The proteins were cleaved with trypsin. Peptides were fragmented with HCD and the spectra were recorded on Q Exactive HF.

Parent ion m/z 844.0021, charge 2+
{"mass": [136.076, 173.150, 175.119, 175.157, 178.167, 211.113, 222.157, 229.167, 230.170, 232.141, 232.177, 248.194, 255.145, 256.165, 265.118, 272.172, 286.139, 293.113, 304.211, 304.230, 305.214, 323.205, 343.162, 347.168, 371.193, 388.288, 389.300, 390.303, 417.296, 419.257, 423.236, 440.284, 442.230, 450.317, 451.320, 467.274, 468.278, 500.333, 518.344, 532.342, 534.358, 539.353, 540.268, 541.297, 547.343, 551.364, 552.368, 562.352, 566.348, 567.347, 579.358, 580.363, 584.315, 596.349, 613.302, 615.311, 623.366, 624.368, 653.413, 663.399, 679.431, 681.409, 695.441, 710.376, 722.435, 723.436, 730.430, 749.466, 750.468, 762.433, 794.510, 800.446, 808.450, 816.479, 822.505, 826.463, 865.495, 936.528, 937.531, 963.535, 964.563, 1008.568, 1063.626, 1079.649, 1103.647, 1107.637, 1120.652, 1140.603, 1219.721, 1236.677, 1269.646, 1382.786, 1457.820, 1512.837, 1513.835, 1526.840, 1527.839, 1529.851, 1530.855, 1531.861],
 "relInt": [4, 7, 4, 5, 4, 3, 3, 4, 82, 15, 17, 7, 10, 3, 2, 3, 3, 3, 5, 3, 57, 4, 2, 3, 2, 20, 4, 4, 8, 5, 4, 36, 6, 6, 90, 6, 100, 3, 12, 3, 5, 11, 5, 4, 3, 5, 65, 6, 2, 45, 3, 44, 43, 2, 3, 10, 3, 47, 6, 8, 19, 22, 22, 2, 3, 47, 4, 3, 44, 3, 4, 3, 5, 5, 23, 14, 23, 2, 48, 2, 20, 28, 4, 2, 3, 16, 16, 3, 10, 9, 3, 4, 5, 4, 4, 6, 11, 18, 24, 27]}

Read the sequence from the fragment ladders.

Charge 2+ and m/z 844.0021 put the neutral mass of the precursor at 1685.990 Da.

Stepping through the y ions from the C-terminus, beginning from water plus a proton (19.018):
y1 451.320: +432.302 = K(+304.21)
y2 580.363: +129.043 = E
y3 679.431: +99.068 = V
y4 750.468: +71.037 = A
y5 865.495: +115.027 = D
y6 964.563: +99.068 = V
y7 1063.626: +99.063 = V
y8 1120.652: +57.026 = G
y9 1219.721: +99.069 = V
From the end of the y ladder to the whole peptide (MH+): 467.28 = Y with the terminal +304.21

From the N-terminus, the b series, with one proton (1.007) as its origin:
b1 468.278: +467.271 = Y with the terminal +304.21
b2 567.347: +99.069 = V
b3 624.368: +57.021 = G
b4 723.436: +99.068 = V
b5 822.505: +99.069 = V
b6 937.531: +115.026 = D
b7 1008.568: +71.037 = A
b8 1107.637: +99.069 = V
b9 1236.677: +129.040 = E
From the final b ion to the full peptide (MH+, water subtracted): 432.31 = K(+304.21)

Match: (+304.21)-YVGVVDAVEK(+304.21), calculated mass 1685.985 Da.

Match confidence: 99%
Peaks accounted for: {"136.076": "imm(Y)", "256.165": "internal VGV", "286.139": "internal VDA", "305.214": "cleaved tag", "371.193": "internal GVVD", "440.284": "a1", "451.320": "y1", "468.278": "b1", "539.353": "a2", "562.352": "y2-H2O", "567.347": "b2", "580.363": "y2", "624.368": "b3", "679.431": "y3", "695.441": "a4", "723.436": "b4", "750.468": "y4", "794.510": "a5", "822.505": "b5", "865.495": "y5", "937.531": "b6", "964.563": "y6", "1008.568": "b7", "1063.626": "y7", "1107.637": "b8", "1120.652": "y8", "1219.721": "y9", "1236.677": "b9"}